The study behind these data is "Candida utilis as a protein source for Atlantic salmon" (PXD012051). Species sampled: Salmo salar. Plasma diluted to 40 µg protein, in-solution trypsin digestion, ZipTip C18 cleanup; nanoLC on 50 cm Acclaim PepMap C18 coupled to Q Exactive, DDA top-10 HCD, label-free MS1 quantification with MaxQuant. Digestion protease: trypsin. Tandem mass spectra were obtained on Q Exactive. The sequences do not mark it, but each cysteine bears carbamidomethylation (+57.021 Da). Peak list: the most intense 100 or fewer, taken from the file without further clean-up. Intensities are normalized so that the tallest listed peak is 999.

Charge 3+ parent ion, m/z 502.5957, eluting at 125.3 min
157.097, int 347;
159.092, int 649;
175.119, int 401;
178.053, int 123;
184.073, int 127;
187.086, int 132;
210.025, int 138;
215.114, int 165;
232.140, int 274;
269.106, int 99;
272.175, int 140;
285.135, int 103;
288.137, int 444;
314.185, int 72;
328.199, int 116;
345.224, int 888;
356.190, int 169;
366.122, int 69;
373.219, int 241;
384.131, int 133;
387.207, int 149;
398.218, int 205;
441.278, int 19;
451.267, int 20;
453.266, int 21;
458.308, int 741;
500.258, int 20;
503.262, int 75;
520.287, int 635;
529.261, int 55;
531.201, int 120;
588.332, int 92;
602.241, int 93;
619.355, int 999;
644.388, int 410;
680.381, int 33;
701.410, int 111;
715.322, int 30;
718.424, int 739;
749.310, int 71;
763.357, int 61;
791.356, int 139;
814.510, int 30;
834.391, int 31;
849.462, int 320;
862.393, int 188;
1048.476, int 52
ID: LFHMDFAWILGR, probability 0.99
Chemical formula: C73H104N18O15S; Theoretical neutral mass: 1504.7649 Da; Backbone bonds with an ion: 8 of 11; Precursor neutral mass: 1504.765 Da; Stretches of unproven order: L1-H3, D5-F6
Peak identities: y1 = 175.119, y2 = 232.140, y3 = 345.224, y4 = 458.308, y5 = 644.388, b3 = 398.218, b4 = 529.261, b6 = 791.356, b7 = 862.393, b8 = 1048.476, y2-NH3 = 215.114, y3-NH3 = 328.199, y4-NH3 = 441.278, y5-NH3²⁺ = 314.185, a6 = 763.357, a7 = 834.391, internal HM = 269.106, internal FH = 285.135, internal HMD = 384.131, internal FHMD = 531.201, W immonium = 159.092